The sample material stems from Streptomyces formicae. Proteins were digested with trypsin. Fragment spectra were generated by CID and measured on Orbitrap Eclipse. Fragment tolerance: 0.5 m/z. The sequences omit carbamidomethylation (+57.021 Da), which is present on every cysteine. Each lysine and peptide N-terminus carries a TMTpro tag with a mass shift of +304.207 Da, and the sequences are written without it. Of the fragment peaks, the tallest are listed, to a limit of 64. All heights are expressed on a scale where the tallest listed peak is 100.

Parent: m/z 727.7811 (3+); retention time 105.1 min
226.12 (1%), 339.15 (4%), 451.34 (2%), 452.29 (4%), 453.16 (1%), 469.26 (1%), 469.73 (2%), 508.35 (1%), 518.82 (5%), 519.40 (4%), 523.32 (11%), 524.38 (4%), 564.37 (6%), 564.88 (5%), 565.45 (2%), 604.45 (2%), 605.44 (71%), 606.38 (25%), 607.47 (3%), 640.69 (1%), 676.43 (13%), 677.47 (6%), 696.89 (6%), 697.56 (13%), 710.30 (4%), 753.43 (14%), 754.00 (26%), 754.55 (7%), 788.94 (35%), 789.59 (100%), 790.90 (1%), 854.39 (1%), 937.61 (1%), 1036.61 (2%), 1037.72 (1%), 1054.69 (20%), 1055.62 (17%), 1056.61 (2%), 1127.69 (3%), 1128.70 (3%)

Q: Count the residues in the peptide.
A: 15 residues.

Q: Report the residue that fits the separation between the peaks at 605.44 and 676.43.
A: The two peaks differ by 70.99; this matches alanine (A), residue mass 71.04.

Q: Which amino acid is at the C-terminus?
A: Lysine, symbol K.

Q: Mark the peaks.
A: 451.34 = y1 | 508.35 = y2 | 518.82 = b7-H2O 2+ | 564.37 = y8 2+ | 605.44 = y3 | 606.38 = y3 isotope | 676.43 = y4 | 677.47 = y4 isotope | 696.89 = b10 2+ | 753.43 = b11 2+ | 788.94 = b12 2+ | 789.59 = y5 | 1036.61 = b7-H2O | 1037.72 = b7-H2O isotope | 1054.69 = b7 | 1055.62 = b7 isotope | 1127.69 = y8 | 1128.70 = y8 isotope

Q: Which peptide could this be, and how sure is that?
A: GFVFVTVPQLLAPGK (very high, 99%)

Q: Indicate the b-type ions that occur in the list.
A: b7, b10, b11 and b12.

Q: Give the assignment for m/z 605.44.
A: The signal at m/z 605.44 is annotated y3: the last 3 residues (PGK), charge 1+.

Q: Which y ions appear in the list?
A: y1, y2, y3, y4, y5 and y8.

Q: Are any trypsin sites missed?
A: No.